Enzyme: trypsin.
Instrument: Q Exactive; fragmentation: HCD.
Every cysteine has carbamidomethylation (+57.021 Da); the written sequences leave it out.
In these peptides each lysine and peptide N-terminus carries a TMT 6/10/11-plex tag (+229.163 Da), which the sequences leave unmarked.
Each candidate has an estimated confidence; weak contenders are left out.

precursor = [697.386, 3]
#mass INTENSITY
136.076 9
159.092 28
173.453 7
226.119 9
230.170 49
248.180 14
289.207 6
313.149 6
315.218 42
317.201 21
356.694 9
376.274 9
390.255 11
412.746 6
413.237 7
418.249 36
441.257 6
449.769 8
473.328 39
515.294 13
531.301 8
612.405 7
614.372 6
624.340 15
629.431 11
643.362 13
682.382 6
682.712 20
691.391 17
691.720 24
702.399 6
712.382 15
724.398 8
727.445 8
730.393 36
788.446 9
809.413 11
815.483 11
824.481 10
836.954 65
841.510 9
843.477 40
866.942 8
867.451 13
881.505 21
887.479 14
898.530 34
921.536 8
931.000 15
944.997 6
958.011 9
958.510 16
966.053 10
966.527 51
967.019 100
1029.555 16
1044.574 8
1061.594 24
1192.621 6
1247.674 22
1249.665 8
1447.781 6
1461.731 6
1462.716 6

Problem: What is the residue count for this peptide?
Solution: 14 residues in total.

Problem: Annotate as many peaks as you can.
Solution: imm. Y 136.08 | imm. W 159.09 | int(PQ) 226.12 | whole tag 230.17 | a1 289.21 | int(PQS) 313.15 | y3++ 315.22 | b1 317.20 | y1 376.27 | a2 390.26 | y5-NH3++ 412.75 | b2 418.25 | y6-NH3++ 441.26 | y6++ 449.77 | y2 473.33 | y7++ 531.30 | y3-NH3 612.41 | y8++ 624.34 | y3 629.43 | b4 643.36 | a5 702.40 | b5-H2O 712.38 | y10++ 724.40 | b5 730.39 | b12++ 809.41 | a6 815.48 | y5-NH3 824.48 | y12++ 836.95 | y5 841.51 | b6 843.48 | y6-NH3 881.51 | y13++ 887.48 | y6 898.53 | b7 1029.56 | y7-NH3 1044.57 | y7 1061.59 | b8 1192.62 | y8 1247.67 | y10 1447.78 | b11 1461.73

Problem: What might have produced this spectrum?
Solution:
1) STPQSIWYGPDRPK 0.99

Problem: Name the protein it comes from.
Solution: Chlorophyll a-b binding protein 2.4, chloroplastic (LHCB2.4, Q9XF87), residues 44 to 57 (shared; other genes: 8).

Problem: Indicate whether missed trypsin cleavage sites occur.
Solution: None present.

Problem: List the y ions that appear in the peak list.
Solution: y1, y2, y3, y5, y6, y7, y8, y10, y12 and y13.

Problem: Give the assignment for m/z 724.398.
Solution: At m/z 724.398 the ion is y10++, which denotes the last 10 residues (SIWYGPDRPK), charge 2+.